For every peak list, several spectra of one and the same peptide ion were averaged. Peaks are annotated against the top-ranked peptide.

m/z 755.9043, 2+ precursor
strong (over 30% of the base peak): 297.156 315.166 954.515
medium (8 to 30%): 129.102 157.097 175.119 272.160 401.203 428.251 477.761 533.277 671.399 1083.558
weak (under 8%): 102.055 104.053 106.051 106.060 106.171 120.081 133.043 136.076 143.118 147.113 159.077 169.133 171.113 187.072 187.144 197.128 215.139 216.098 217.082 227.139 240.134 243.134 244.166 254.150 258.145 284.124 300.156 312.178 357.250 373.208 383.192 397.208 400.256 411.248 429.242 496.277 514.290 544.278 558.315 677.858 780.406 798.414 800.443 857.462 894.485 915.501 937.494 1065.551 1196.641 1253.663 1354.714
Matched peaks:
m/z 175.12: y1+ +R
m/z 312.18: y2+ +H
m/z 411.25: y3+ +V
m/z 558.32: y4+ +F
m/z 671.40: y5+ +L
m/z 800.44: y6+ +E
m/z 857.46: y7+ +G
m/z 954.52: y8+ +P
m/z 477.76: y8++
m/z 1083.56: y9+ +E
m/z 1196.64: y10+ +L
m/z 1253.66: y11+ +G
m/z 1354.71: y12+ +T
m/z 677.86: y12++
m/z 157.10: b1+ +[Carbamyl]-L
m/z 258.15: b2+ +T
m/z 315.17: b3+ +G
m/z 428.25: b4+ +L
m/z 937.49: y8-NH3+
m/z 1065.55: y9-H2O+
m/z 533.28: y9-H2O++
m/z 240.13: b2-H2O+
m/z 297.16: b3-H2O+
m/z 129.10: a1+
m/z 400.26: a4+
m/z 143.12: int(GL-CO)
m/z 159.08: int(TG)
m/z 171.11: int(GL)
m/z 187.07: int(GE)
m/z 215.14: int(LE-CO)
m/z 243.13: int(LE)
m/z 254.15: int(TGL-H2O)
m/z 272.16: int(TGL)
m/z 284.12: int(EPG)
m/z 300.16: int(GLE)
m/z 397.21: int(GLEP)
m/z 401.20: int(TGLE)
m/z 544.28: int(PGELF)
m/z 102.06: immonium E
m/z 120.08: immonium F
ID: [Carbamyl]-LTGLEPGELFVHR (99%)
Formula: C68H107N19O20
Theoretical neutral mass: 1509.7940 Da
Cleavages seen: 12 of 12
Stretches of unproven order: none

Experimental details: Source species: Escherichia coli. Dissociation method: HCD.